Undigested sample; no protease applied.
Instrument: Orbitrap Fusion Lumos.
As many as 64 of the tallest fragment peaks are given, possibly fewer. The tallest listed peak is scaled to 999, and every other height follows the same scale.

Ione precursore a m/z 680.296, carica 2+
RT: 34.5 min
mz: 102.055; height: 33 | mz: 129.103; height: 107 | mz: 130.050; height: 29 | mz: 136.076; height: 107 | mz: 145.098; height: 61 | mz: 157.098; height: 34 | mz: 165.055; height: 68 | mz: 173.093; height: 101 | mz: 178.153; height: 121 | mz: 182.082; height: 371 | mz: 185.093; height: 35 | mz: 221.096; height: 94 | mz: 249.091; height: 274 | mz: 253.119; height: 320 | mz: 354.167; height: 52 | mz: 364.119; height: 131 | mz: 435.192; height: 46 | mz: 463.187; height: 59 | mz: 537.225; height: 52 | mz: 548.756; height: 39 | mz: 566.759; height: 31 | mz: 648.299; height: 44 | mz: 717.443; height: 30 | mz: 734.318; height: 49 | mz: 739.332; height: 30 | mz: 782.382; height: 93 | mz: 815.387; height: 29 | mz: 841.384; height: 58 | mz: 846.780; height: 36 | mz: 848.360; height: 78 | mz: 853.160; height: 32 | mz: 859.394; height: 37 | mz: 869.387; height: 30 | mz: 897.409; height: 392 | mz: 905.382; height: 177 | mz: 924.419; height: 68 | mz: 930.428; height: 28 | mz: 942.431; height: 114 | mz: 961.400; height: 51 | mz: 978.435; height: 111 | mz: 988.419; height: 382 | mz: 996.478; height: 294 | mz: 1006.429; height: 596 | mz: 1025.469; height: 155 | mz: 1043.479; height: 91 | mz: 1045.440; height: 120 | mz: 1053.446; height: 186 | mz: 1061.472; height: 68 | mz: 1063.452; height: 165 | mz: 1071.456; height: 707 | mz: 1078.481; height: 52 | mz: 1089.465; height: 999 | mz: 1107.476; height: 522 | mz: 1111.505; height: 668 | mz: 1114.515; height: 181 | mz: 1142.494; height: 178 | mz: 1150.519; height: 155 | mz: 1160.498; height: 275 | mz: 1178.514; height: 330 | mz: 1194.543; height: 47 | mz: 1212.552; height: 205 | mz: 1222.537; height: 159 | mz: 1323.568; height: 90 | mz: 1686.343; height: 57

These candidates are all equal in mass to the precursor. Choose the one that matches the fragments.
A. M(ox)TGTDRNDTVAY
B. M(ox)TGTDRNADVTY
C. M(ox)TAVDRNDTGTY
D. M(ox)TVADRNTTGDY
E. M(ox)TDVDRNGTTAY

Result: E, M(ox)TDVDRNGTTAY. Matched b and y ions stand at 7 for A, 5 for B, 5 for C, 5 for D and 17 for E.

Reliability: very high
Identified fragments:
136.076,Imm-Y
145.098,internal TA-CO
173.093,internal TA
182.082,y1
185.093,b2-CH4SO
221.096,a2
249.091,b2
253.119,y2
354.167,y3
364.119,b3
435.192,a4
463.187,b4
648.299,prec-CH4SO(2+)
734.318,b6
782.382,y7
841.384,b8-CH4SO
848.360,b7
897.409,y8
905.382,b8
942.431,b9-CH4SO
978.435,a9
988.419,b9-H2O
996.478,y9
1006.429,b9
1043.479,b10-CH4SO
1089.465,b10-H2O
1107.476,b10
1111.505,y10
1114.515,b11-CH4SO
1150.519,a11
1160.498,b11-H2O
1178.514,b11
1194.543,y11-H2O
1212.552,y11